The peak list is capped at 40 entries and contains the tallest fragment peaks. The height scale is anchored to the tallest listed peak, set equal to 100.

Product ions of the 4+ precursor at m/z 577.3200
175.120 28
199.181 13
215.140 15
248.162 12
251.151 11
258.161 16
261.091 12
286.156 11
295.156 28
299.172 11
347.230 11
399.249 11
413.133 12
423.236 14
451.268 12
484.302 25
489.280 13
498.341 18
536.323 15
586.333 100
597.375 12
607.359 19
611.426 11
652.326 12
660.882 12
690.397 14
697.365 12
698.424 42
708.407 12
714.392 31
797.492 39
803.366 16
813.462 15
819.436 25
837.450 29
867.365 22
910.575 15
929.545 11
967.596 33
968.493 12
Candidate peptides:
  TALHLATEMEELGLVTHLVTK (almost certain)
PTMs: none
Elemental formula: C102H172N26O32S
Theoretical neutral mass: 2305.2352 Da
Error: +6.8 ppm
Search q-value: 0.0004
Protein match: Nuclear factor NF-kappa-B p100 subunit (NFKB2, Q00653)
Organism: Homo sapiens
Neutral mass: 2305.251 Da
Interpreted peaks:
248.162 → y2
251.151 → int. LH
261.091 → int. EM
347.230 → y3
399.249 → y7++
423.236 → b4
451.268 → int. LVTH
484.302 → y9++
536.323 → b5
597.375 → y5
607.359 → b6
660.882 → y12-H2O++
690.397 → b7-H2O
698.424 → y6
708.407 → b7
797.492 → y7
819.436 → b8-H2O
837.450 → b8
910.575 → y8
967.596 → y9
968.493 → b9

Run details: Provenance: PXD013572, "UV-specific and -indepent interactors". Taxonomy: Homo sapiens. Sample details: strain: U2OS Flp-In/T-REx; material: cells, chromatin-enriched fraction; treatment: UV-C irradiation; dose: 20 J/m2; time: 1 h after UV; medium: DMEM with 10% fetal bovine serum. Protease for the digest: trypsin. Acquisition: HCD on Q Exactive.